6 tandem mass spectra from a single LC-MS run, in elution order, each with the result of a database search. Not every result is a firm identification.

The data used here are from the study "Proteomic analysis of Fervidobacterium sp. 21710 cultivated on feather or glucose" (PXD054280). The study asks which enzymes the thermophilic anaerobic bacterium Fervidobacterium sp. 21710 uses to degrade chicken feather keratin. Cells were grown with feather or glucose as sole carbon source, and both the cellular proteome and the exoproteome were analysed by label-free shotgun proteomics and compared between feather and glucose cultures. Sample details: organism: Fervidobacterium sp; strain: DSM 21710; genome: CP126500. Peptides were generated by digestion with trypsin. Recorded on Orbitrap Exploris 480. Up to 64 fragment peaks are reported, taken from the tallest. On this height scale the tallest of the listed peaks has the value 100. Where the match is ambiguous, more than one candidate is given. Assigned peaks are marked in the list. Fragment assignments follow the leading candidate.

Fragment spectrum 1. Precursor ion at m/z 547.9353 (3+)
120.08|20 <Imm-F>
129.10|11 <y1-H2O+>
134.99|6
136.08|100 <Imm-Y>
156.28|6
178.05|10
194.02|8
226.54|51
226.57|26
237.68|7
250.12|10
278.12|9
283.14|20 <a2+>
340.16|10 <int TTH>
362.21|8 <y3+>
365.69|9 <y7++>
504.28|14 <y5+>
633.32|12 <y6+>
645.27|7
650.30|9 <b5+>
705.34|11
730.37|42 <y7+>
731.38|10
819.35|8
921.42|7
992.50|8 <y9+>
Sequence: YFTTHYVPEAANTK [90%]
Share of listed intensity explained: 60%; Cleavages seen: 5 of 13; Specificity: one end was not made by the enzyme

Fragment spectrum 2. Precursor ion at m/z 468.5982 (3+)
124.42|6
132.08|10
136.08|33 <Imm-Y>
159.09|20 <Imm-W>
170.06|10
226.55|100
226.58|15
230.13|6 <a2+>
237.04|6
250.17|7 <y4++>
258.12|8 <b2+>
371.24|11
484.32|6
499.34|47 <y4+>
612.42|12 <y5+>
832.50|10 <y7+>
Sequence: WAVNTGYLPVRK [90%]
Share of listed intensity explained: 47%; Cleavages seen: 4 of 11; Protein match: ABC transporter substrate-binding protein (ENT78_02255, A0A7V4KBX5); Specificity: one end was not made by the enzyme

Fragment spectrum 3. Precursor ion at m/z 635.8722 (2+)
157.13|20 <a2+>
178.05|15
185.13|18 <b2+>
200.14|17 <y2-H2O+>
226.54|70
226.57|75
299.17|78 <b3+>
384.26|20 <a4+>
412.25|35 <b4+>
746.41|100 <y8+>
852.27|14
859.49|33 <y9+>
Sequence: ALNIIPTTTGAAK [90%]
Share of listed intensity explained: 65%; Cleavages seen: 4 of 12; Specificity: one end was not made by the enzyme

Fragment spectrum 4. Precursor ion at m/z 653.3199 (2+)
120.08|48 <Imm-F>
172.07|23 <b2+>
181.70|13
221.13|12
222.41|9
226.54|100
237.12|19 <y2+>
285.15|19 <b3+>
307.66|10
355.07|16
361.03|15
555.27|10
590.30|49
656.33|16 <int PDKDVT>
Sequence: NGLEPDKDVTFA [60%] / anything else [40%]

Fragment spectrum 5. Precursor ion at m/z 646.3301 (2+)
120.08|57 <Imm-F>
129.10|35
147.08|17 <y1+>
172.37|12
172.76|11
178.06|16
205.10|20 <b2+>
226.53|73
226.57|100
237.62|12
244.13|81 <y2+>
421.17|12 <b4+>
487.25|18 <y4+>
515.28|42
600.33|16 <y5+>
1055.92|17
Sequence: FGTDLSALKDPQ [99%]
Share of listed intensity explained: 41%; Cleavages seen: 6 of 11; Specificity: one end was not made by the enzyme

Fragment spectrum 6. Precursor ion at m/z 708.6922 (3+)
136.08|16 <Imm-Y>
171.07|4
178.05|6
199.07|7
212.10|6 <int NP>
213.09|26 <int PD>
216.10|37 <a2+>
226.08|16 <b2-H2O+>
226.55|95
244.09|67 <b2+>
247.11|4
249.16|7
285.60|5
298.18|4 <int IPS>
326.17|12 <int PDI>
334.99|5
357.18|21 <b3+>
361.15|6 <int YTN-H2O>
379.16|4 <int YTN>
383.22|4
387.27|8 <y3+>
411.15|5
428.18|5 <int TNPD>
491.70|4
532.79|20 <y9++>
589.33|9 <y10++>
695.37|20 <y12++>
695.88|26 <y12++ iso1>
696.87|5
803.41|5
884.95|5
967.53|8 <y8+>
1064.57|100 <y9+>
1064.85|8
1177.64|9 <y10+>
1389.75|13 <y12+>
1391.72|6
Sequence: NEIYTNPDIPSSYKDVIR [90%]
Share of listed intensity explained: 71%; Cleavages seen: 7 of 17; Protein match: ABC transporter substrate-binding protein (ENL60_01750, A0A7V4KD55); Specificity: one end was not made by the enzyme